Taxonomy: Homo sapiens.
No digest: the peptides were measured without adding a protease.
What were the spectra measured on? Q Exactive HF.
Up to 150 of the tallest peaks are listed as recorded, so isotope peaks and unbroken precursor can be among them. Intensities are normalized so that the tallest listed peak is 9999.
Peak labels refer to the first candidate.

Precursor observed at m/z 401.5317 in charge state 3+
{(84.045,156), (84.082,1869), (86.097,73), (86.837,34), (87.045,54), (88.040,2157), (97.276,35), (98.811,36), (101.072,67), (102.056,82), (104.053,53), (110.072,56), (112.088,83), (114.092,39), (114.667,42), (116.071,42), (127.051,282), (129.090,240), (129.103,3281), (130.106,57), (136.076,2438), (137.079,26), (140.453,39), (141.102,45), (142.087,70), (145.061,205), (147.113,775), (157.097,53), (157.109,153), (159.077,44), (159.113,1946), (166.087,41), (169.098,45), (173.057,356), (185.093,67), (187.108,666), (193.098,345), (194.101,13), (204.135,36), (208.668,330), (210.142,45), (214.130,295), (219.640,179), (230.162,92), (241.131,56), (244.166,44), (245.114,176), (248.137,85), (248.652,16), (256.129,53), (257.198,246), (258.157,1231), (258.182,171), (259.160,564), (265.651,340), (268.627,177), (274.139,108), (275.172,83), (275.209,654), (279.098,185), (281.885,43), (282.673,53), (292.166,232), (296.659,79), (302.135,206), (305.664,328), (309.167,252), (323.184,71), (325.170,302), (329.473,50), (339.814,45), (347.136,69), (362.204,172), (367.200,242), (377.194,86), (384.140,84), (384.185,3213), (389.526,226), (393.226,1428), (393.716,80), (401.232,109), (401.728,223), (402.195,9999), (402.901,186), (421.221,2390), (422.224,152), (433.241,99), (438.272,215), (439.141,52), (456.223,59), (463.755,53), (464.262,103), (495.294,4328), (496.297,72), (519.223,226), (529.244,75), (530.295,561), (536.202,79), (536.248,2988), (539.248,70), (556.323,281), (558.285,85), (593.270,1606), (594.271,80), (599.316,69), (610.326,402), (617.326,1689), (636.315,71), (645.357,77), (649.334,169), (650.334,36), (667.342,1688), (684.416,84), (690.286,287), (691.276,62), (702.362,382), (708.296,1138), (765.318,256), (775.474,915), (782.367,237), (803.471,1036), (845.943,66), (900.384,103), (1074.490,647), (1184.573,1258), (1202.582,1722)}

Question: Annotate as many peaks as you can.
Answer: 84.082 K-NH3 immonium | 88.040 D immonium | 112.088 R-NH3 immonium | 129.103 y1-H2O | 130.106 y1-H2O+i | 136.076 Y immonium | 137.079 Y immonium+i | 145.061 internal-DG-CO | 147.113 y1 | 173.057 internal-DG | 219.640 y3²⁺ | 230.162 a2 | 241.131 b2-NH3 | 257.198 y2-H2O | 258.157 b2 | 258.182 y2-NH3 | 268.627 b4²⁺ | 275.209 y2 | 279.098 internal-YD | 292.166 internal-YK | 296.659 y5-H2O²⁺ | 305.664 y5²⁺ | 325.170 y6-H2O²⁺ | 393.226 a3 | 421.221 b3 | 422.224 b3+i | 438.272 y3 | 495.294 y4 | 496.297 y4+i | 519.223 b4-NH3 | 536.248 b4 | 593.270 b5 | 594.271 b5+i | 610.326 y5 | 649.334 y6-H2O | 650.334 y6-H2O+i | 667.342 y6 | 690.286 b6-H2O | 691.276 b6-NH3 | 708.296 b6 | 765.318 b7 | 782.367 y7 | 1202.582 parent

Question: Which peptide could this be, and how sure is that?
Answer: RTYDGDGYKK (0.99)

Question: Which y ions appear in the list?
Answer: y1, y2, y3, y4, y5, y6 and y7.

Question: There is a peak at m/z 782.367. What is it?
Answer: The peak at m/z 782.367 belongs to y7, i.e. the last 7 residues (DGDGYKK), charge 1+.